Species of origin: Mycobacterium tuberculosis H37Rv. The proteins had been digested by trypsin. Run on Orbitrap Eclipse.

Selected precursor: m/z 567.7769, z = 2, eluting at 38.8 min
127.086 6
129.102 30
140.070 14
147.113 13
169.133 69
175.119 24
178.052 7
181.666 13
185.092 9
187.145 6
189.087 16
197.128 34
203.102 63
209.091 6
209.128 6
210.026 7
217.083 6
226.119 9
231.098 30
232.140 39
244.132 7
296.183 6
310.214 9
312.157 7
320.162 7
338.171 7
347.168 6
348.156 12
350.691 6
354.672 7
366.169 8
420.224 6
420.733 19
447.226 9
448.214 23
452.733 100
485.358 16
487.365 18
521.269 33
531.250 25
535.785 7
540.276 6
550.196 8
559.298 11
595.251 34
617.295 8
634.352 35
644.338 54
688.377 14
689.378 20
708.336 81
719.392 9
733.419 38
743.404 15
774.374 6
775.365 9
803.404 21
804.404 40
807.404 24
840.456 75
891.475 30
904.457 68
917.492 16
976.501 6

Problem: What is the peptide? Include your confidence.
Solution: TEPVIM(+15.99)TDGR
ID confidence: 99%

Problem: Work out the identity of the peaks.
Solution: 175.119 is y1, 203.102 is a2, 231.098 is b2, 232.140 is y2, 310.214 is internal PVI, 347.168 is y3, 354.672 is y6^2+, 420.733 is y8-64^2+, 448.214 is y4, 452.733 is y8^2+, 531.250 is y5-64, 595.251 is y5, 644.338 is y6-64, 708.336 is y6, 743.404 is y7-64, 807.404 is y7, 840.456 is y8-64, 904.457 is y8

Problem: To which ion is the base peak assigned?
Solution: At m/z 452.733: y8^2+, corresponding to the last 8 residues (PVIMTDGR), charge 2+.

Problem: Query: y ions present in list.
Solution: y1, y2, y3, y4, y5, y6, y7 and y8.

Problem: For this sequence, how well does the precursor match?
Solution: Calc. m/z 567.7766, error +0.5 ppm.